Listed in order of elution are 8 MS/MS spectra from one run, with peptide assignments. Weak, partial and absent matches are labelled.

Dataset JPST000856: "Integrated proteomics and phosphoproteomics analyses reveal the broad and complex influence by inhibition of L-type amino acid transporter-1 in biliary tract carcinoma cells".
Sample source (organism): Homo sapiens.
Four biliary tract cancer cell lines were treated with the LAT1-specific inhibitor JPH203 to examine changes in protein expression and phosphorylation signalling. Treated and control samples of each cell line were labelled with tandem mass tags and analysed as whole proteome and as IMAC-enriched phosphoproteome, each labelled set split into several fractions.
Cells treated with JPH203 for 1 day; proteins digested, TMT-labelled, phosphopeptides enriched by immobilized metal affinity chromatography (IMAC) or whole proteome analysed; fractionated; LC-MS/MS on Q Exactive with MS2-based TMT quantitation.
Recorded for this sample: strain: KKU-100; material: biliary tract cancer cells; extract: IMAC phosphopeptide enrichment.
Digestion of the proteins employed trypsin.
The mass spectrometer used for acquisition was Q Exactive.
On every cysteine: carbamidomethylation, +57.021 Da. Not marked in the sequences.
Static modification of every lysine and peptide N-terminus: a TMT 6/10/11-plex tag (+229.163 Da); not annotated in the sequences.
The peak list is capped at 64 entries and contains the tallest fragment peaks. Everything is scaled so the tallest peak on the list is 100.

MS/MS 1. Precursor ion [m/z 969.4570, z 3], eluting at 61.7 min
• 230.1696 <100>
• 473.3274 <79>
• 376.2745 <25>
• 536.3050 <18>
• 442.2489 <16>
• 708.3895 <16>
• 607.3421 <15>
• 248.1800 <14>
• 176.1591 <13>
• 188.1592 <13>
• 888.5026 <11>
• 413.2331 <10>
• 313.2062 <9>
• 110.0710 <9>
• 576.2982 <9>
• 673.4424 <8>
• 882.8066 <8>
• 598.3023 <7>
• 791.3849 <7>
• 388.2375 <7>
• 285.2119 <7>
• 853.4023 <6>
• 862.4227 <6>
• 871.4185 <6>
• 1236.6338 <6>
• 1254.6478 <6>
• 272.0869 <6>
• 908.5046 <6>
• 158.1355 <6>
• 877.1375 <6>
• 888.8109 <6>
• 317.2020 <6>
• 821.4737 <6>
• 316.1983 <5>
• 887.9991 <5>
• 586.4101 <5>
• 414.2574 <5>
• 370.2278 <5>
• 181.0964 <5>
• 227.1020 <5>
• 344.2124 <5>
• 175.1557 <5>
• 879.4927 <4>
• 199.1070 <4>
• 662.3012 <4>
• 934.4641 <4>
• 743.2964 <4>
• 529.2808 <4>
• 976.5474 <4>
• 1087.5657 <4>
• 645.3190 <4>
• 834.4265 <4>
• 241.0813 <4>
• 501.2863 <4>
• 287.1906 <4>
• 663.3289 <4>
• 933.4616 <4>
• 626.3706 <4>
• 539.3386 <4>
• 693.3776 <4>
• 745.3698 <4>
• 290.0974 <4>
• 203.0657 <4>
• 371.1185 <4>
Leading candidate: M[+15.9949]ESS[+79.9663]FGS[+79.9663]PSKQESSESLPK selected as M+1
How sure: 50%
Runners-up: M[+15.9949]ES[+79.9663]SFGS[+79.9663]PSKQESSESLPK selected as M+1 (35%)
These differ only in where the modification sits.
Fragment assignments, assuming the first: y1 (376.2745), y2 (473.3274), y3 (586.4101), y4 (673.4424), y7 (976.5474), y12^2 (887.9991), y12-NH3^2 (879.4927), b2-CH4SO (442.2489), b3-CH4SO (529.2808), b4-H3PO4 (662.3012), whole tag (230.1696), y12^2 13C (888.5026)

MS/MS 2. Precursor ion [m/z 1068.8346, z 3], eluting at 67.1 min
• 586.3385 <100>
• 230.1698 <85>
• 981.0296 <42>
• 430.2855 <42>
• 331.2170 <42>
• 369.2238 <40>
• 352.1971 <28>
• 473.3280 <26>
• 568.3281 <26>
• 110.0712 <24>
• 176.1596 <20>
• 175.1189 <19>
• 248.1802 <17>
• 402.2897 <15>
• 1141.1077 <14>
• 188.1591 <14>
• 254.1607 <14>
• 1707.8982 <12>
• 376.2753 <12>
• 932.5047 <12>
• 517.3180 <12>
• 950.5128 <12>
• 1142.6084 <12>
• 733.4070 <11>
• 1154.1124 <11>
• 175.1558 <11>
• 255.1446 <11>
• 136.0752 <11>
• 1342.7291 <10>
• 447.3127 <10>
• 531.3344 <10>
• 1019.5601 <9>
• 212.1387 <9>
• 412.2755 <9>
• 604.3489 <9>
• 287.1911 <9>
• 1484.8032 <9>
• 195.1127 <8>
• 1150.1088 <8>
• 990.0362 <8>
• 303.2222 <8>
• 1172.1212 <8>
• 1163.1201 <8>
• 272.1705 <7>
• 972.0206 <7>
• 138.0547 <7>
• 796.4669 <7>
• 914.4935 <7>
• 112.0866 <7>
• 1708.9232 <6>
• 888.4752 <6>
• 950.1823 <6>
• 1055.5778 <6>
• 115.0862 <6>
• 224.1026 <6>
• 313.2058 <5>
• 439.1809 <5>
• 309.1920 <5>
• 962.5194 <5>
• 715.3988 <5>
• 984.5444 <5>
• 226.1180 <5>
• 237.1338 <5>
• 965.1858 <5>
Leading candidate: TVSS[+79.9663]PPTS[+79.9663]PRPGS[+79.9663]AATVSASTSNIIPPR
How sure: 65%
Runners-up: TVSSPPT[+79.9663]S[+79.9663]PRPGS[+79.9663]AATVSASTSNIIPPR (25%)
These differ only in where the modification sits.
Fragment assignments, assuming the first: y1 (175.1189), y2 (272.1705), y3 (369.2238), y7 (796.4669), y9 (984.5444), y10 (1055.5778), y11 (1142.6084), y13 (1342.7291), y15 (1484.8032), b1 (331.2170), b2 (430.2855), b3 (517.3180), y2-H2O (254.1607), y2-NH3 (255.1446), y3-NH3 (352.1971), y18-H3PO4 (1707.8982), y19-H3PO4^2 (932.5047), y20-H3PO4^2 (981.0296), b2-H2O (412.2755), b4-H3PO4 (586.3385), a1 (303.2222), a2 (402.2897), internal PP (195.1127), imm(R-NH3) (112.0866), whole tag (230.1698)

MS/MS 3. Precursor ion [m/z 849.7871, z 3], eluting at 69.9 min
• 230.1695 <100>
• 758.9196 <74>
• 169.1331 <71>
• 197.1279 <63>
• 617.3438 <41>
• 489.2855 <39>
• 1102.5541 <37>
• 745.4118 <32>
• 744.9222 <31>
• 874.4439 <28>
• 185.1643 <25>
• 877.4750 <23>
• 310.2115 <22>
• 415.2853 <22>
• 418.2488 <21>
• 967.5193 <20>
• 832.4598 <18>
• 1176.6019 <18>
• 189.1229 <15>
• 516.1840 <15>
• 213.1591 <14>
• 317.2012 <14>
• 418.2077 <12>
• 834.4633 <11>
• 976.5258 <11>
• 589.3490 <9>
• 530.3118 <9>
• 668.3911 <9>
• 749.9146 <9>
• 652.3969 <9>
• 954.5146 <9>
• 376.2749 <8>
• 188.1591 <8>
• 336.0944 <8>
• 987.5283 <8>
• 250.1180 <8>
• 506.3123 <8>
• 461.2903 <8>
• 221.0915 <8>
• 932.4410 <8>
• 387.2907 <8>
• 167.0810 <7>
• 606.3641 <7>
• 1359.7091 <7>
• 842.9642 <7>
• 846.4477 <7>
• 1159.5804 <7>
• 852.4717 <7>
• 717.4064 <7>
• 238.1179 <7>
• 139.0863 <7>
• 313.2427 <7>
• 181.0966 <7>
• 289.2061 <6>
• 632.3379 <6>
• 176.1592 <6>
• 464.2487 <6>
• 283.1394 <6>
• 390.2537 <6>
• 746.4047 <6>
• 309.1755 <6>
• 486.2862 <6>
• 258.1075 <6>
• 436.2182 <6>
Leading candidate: STAQQELDGKPAS[+79.9663]PTPVIVA
How sure: 95%
Chemical formula: C103[13C]8H186N25[15N]2O38P
Precursor mass error: -0.2 ppm
Backbone bonds with an ion: 11 of 19
Fragment assignments: y2 (189.1229), b1 (317.2012), b2 (418.2488), b3 (489.2855), b4 (617.3438), b6 (874.4439), b7 (987.5283), b8 (1102.5541), b9 (1159.5804), b10^2 (758.9196), b12^2 (842.9642), b10-H2O^2 (749.9146), b13-H3PO4^2 (877.4750), b15-H3PO4^2 (976.5258), a1 (289.2061), a2 (390.2537), a3 (461.2903), a4 (589.3490), a6 (846.4477), internal PVI (310.2115), internal PAS[+79.9663] (336.0944), internal DGK (530.3118), whole tag (230.1695)

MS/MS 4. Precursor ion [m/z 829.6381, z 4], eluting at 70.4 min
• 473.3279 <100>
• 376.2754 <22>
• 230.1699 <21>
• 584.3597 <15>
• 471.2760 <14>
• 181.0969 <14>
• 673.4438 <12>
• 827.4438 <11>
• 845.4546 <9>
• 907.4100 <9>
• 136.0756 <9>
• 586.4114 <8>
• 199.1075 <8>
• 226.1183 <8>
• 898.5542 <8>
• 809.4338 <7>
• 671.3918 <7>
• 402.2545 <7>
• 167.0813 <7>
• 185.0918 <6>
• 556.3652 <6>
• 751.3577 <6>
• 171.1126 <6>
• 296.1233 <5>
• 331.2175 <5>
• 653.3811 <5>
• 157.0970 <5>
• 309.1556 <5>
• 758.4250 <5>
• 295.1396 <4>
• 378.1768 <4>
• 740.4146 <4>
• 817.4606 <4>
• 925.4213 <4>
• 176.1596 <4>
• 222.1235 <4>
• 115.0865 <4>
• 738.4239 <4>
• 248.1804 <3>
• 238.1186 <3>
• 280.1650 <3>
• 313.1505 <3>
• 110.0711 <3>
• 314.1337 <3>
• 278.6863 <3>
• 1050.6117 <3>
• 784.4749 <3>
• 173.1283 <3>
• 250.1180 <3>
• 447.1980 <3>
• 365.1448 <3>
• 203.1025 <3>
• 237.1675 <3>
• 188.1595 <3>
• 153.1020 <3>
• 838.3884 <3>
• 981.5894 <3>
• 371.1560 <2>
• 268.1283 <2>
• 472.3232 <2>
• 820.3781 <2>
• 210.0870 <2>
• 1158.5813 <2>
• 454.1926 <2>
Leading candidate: TAS[+79.9663]ISSSPSEGTPTVGSYGCT[+79.9663]PQSLPK selected as M+1
How sure: 45%
Runners-up: TAS[+79.9663]ISSSPSEGT[+79.9663]PTVGSYGCTPQSLPK selected as M+1 (30%); TAS[+79.9663]ISSSPSEGTPTVGS[+79.9663]YGCTPQSLPK selected as M+1 (10%); TAS[+79.9663]ISSSPSEGTPTVGSY[+79.9663]GCTPQSLPK selected as M+1 (5%)
These differ only in where the modification sits.
Fragment assignments, assuming the first: y1 (376.2754), y2 (473.3279), y2^2 (237.1675), y3 (586.4114), y4 (673.4438), y6 (898.5542), b1 (331.2175), b2 (402.2545), y5-NH3 (784.4749), y7-H3PO4 (981.5894), b3-H3PO4 (471.2760), b4-H3PO4 (584.3597), b5-H3PO4 (671.3918), b5-H2O (751.3577), b6-H3PO4 (758.4250), b6-H2O (838.3884), b7-H3PO4 (845.4546), b7-H2O (925.4213), b10-H3PO4 (1158.5813), internal VG (157.0970), internal SP-H2O (167.0813), internal TP-CO (171.1126), internal TP-H2O (181.0969), internal SP (185.0918), internal TP (199.1075), internal PQ (226.1183), internal PQS-H2O (295.1396), internal PSE-H2O (296.1233), internal PQS (313.1505), internal PSE (314.1337), internal GSYG (365.1448), internal PSEG (371.1560), imm(Y) (136.0756), whole tag (230.1699)

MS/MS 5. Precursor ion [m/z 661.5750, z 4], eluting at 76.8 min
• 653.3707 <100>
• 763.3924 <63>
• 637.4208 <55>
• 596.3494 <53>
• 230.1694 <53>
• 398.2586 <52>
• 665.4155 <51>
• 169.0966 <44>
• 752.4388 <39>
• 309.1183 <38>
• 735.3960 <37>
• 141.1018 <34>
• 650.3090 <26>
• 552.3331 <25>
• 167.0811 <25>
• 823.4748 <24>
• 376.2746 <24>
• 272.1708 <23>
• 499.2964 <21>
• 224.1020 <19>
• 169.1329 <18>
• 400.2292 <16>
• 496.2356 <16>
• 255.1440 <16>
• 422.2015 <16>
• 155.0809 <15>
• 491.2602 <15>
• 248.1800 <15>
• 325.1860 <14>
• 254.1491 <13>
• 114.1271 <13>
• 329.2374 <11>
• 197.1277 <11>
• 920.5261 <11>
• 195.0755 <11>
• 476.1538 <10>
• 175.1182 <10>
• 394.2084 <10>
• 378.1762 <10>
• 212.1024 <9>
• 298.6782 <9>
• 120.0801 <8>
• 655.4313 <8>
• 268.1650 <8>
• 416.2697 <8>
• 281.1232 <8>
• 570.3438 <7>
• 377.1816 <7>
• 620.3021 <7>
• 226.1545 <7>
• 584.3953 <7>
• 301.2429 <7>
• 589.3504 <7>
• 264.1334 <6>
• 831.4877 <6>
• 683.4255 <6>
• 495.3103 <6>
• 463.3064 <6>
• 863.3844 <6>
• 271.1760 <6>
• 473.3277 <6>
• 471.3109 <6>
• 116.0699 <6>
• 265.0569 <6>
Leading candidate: VS[+79.9663]PGLPS[+79.9663]PNLEN[+0.9840]GAPAVGPVQPR
How sure: 55%
Runners-up: VS[+79.9663]PGLPS[+79.9663]PNLENGAPAVGPVQPR selected as M+1 (20%); VS[+79.9663]PGLPS[+79.9663]PN[+0.9840]LENGAPAVGPVQPR (15%)
The 1 Da shift has two readings: isotope or deamidation.
Fragment assignments, assuming the first: y1 (175.1182), y2 (272.1708), y3 (400.2292), y4 (499.2964), y5 (596.3494), y5^2 (298.6782), y6 (653.3707), y7 (752.4388), y8 (823.4748), y9 (920.5261), b1 (329.2374), b2 (496.2356), b4 (650.3090), b5 (763.3924), y2-NH3 (255.1440), b2-H3PO4 (398.2586), b3-H3PO4 (495.3103), b4-H3PO4 (552.3331), b5-H3PO4 (665.4155), a1 (301.2429), a5 (735.3960), internal AP-CO (141.1018), internal PG (155.0809), internal AP (169.0966), internal PV-CO (169.1329), internal PV (197.1277), internal PN (212.1024), internal VGP (254.1491), internal S[+79.9663]P (265.0569), internal PGL (268.1650), internal PNL (325.1860), internal PS[+79.9663]PN (476.1538), whole tag (230.1694)

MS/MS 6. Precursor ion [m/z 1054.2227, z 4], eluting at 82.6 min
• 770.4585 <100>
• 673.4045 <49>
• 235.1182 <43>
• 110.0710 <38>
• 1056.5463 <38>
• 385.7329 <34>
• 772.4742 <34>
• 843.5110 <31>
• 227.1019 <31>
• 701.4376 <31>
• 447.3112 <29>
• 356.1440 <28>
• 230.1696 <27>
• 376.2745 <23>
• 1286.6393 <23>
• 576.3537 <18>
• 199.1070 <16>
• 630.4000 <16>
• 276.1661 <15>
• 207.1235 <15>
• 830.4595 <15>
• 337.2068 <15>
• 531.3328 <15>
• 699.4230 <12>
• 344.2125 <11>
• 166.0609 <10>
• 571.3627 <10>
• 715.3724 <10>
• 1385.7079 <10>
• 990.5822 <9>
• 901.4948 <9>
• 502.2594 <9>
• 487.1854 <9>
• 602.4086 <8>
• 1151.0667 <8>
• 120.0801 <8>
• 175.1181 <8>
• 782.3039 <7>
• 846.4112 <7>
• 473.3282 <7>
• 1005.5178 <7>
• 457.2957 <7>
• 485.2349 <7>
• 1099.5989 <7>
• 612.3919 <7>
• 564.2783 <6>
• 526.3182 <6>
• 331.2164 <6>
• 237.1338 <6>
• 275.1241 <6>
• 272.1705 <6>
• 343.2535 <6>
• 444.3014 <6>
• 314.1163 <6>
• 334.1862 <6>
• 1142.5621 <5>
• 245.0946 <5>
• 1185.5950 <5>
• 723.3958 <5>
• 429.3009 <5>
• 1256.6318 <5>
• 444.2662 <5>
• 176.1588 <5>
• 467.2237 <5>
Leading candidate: NIS[+79.9663]AGS[+79.9663]LGSLLGHHHGQGAES[+79.9663]DPHVTEPLMGGVPETR
How sure: 35%
Runners-up: NIS[+79.9663]AGSLGS[+79.9663]LLGHHHGQGAES[+79.9663]DPHVTEPLMGGVPETR (25%); NIS[+79.9663]AGS[+79.9663]LGS[+79.9663]LLGHHHGQGAESDPHVTEPLMGGVPETR (25%)
These differ only in where the modification sits.
Fragment assignments, assuming the first: y1 (175.1181), y2 (276.1661), y4 (502.2594), y7 (715.3724), y8 (846.4112), y10 (1056.5463), y11 (1185.5950), y12 (1286.6393), y13 (1385.7079), b1 (344.2125), b2 (457.2957), y4-NH3 (485.2349), b3-H3PO4 (526.3182), a2 (429.3009), internal PHV (334.1862), internal HVTE (467.2237), internal PHVTE (564.2783), imm(H) (110.0710), whole tag (230.1696)

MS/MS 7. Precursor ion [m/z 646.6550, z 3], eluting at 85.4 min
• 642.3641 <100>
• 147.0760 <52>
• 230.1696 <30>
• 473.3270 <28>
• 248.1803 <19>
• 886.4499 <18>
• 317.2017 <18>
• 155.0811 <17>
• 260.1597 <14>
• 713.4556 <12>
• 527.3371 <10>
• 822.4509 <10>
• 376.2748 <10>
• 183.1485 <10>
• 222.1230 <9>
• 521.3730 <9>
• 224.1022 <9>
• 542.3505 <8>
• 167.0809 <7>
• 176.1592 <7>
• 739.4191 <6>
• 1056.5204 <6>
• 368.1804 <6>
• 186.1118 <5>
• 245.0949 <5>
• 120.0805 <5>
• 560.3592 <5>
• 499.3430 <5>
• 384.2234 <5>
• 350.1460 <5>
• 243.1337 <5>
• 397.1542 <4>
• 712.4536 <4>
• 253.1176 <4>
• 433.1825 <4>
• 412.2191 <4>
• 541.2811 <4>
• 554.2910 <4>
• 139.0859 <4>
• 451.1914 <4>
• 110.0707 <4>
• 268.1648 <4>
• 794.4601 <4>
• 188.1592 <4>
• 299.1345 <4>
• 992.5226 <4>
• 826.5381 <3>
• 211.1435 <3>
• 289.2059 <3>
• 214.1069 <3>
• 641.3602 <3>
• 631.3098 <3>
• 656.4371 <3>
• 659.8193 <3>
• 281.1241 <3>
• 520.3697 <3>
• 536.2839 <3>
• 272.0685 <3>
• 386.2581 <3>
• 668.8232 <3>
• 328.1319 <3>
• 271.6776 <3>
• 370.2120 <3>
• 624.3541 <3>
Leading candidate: SPLDPM[+15.9949]TS[+79.9663]PGSGLILQ
How sure: 80%
Runners-up: SPLDPM[+15.9949]T[+79.9663]SPGSGLILQ (10%); SPLDPM[+15.9949]TSPGS[+79.9663]GLILQ (10%)
These differ only in where the modification sits.
Fragment assignments, assuming the first: y1 (147.0760), y2 (260.1597), b1 (317.2017), b3 (527.3371), b4 (642.3641), b5 (739.4191), b6 (886.4499), y2-NH3 (243.1337), b4-H2O (624.3541), b6-CH4SO (822.4509), b8-H3PO4 (1056.5204), a1 (289.2059), a2 (386.2581), a3 (499.3430), internal PG (155.0811), internal PL-CO (183.1485), internal PL (211.1435), internal PM[+15.9949] (245.0949), internal PGSG (299.1345), internal PGSGL (412.2191), whole tag (230.1696)

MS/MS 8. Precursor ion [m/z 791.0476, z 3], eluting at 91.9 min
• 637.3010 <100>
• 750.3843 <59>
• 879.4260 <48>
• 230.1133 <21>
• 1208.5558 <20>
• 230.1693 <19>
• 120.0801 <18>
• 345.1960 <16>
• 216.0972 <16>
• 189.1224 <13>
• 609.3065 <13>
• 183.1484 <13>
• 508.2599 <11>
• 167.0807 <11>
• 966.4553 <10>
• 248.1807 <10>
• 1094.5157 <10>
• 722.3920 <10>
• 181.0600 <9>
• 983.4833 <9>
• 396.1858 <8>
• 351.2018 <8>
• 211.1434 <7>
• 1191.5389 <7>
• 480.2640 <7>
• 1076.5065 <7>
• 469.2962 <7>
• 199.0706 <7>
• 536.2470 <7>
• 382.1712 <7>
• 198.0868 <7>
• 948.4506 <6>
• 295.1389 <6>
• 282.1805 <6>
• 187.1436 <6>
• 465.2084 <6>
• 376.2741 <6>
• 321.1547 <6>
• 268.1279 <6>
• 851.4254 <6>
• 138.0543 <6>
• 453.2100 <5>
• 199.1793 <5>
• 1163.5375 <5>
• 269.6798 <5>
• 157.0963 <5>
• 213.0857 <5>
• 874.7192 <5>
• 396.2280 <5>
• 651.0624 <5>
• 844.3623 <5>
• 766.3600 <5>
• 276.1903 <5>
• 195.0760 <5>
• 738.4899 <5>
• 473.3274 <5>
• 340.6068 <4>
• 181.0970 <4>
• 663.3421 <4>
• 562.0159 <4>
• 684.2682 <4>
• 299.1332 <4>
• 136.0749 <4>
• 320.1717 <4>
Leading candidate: DYEIESQNPLAS[+79.9663]PTNTLLG
How sure: 75%
Runners-up: DYEIESQNPLASPTNT[+79.9663]LLG (10%); DYEIESQNPLASPT[+79.9663]NTLLG (10%)
These differ only in where the modification sits.
Fragment assignments, assuming the first: y2 (189.1224), b1 (345.1960), b2 (508.2599), b3 (637.3010), b4 (750.3843), b5 (879.4260), b6 (966.4553), b7 (1094.5157), b8 (1208.5558), b6-H2O (948.4506), b7-H2O (1076.5065), b8-NH3 (1191.5389), a2 (480.2640), a3 (609.3065), a4 (722.3920), a5 (851.4254), internal PL-CO (183.1484), internal SQ-H2O (198.0868), internal PL (211.1434), internal SQ (216.0972), internal PLA (282.1805), imm(Y) (136.0749), whole tag (230.1693)